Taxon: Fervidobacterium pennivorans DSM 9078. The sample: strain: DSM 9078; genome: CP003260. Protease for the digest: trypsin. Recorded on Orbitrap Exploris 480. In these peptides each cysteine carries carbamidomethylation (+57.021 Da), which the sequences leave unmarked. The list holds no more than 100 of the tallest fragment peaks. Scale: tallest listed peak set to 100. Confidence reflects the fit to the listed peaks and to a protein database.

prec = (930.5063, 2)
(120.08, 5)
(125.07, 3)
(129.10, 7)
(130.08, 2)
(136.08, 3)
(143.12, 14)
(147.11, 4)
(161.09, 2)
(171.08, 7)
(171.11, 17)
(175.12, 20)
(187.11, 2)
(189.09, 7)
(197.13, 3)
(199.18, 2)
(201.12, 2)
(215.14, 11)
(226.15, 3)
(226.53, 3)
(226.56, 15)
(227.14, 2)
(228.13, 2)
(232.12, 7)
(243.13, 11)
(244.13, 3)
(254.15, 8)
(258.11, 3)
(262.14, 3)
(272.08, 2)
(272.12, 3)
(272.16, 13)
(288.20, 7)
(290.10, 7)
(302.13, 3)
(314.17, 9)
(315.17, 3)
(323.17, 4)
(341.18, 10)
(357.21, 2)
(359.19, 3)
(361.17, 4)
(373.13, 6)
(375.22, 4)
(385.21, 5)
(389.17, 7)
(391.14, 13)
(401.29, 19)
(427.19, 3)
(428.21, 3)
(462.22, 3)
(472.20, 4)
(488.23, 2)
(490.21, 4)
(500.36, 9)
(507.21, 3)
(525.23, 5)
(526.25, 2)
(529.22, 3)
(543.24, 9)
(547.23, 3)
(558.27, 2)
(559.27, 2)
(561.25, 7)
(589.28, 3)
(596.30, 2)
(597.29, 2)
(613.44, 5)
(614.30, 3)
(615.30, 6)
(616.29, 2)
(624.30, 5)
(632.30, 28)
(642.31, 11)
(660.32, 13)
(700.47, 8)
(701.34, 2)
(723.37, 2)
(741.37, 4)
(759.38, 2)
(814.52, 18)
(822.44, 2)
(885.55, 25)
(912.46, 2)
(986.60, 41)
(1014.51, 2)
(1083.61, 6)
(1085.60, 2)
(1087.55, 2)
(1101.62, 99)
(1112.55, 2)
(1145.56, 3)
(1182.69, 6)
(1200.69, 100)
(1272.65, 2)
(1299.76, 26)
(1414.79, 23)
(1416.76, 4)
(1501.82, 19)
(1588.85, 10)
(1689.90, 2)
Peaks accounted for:
  175.12 y1 +R
  288.20 y2 +I
  401.29 y3 +L
  500.36 y4 +V
  613.44 y5 +L
  700.47 y6 +S
  814.52 y7 +N
  885.55 y8 +A
  986.60 y9 +T
  1101.62 y10 +D
  1200.69 y11 +V
  1299.76 y12 +V
  1414.79 y13 +D
  1501.82 y14 +S
  1588.85 y15 +S
  1689.90 y16 +T
  171.11 b2 +GL
  272.16 b3 +T
  359.19 b4 +S
  561.25 b6 +SD
  660.32 b7 +V
  759.38 b8 +V
  1083.61 y10-H2O
  1182.69 y11-H2O
  254.15 b3-H2O
  341.18 b4-H2O
  428.21 b5-H2O
  543.24 b6-H2O
  642.31 b7-H2O
  741.37 b8-H2O
  143.12 a2
  171.08 int. TS-H2O
  189.09 int. TS
  215.14 int. LT
  290.10 int. SSD
  302.13 int. SDV
  314.17 int. DVV
  315.17 int. NSL
  389.17 int. SSDV
  391.14 int. TSSD
Plausible peptides:
1) GLTSSDVVDTANSLVLIR (almost certain)
Mods: none
Calculated monoisotopic mass: 1859.0000 Da
Precursor mass error: -1.1 ppm
Backbone bonds with an ion: 16 of 17
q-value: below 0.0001
From protein: Adenylosuccinate lyase (Ferpe_1988, H9UEU3)
Protein's organism: Fervidobacterium pennivorans
Observed mass: 1858.998 Da
Order not fixed by the main ion series: G1-L2